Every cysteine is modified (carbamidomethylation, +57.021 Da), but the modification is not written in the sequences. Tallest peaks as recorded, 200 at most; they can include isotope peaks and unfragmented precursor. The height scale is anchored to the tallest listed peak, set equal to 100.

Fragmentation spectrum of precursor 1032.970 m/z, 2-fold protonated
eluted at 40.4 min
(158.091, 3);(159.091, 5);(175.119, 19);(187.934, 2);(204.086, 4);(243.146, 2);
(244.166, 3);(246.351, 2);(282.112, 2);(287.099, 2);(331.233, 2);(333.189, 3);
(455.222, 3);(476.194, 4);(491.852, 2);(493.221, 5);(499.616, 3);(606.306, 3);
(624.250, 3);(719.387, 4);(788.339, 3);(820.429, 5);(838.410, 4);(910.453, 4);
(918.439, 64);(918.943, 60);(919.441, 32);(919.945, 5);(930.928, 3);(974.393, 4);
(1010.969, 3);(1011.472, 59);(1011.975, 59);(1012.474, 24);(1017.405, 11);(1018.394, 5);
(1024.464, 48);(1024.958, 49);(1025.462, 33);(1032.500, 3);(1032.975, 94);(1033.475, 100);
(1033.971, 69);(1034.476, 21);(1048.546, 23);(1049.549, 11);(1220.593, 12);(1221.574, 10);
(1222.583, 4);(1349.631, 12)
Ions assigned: y1-NH3 = 158.09; Imm-W = 159.09; y1 = 175.12; b3 = 287.10; y3 = 333.19; y4-NH3 = 476.19; y4 = 493.22; y5 = 606.31; y6 = 719.39; y7 = 820.43; y16^2 = 918.44; y16^2 iso1 = 918.94; y16^2 iso2 = 919.44; y16^2 iso3 = 919.95; b9 = 1017.41; parent-NH3^2 = 1024.46; parent-NH3^2 iso1 = 1024.96; parent-NH3^2 iso2 = 1025.46; parent^2 = 1032.98; parent^2 iso1 = 1033.48; parent^2 iso2 = 1033.97; parent^2 iso3 = 1034.48; y9 = 1048.55; y9 iso1 = 1049.55; y11 = 1220.59; y12 = 1349.63
Interpretation: (+43.01)-ADGSWREGDEVTLICSAR, probability 99%
Mods: carbamylation on the N-terminus
Formula: C84H133N27O32S
Bond coverage: 11 of 17
Taxon: Homo sapiens
Observed mass: 2063.925 Da
Order not fixed by the main ion series: A1-D2, S4-R6, G8-D9, E10-V11, S16-A17

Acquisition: Material from Homo sapiens was analysed. Recorded for this sample: material: lung tissue; clinical group: adjacent non-tumor lung; method: label-free LC-MS/MS, Q Exactive, basic reversed-phase fractionation; fraction: bRPLC fraction 08. Protease used: trypsin. Spectra were acquired by HCD fragmentation.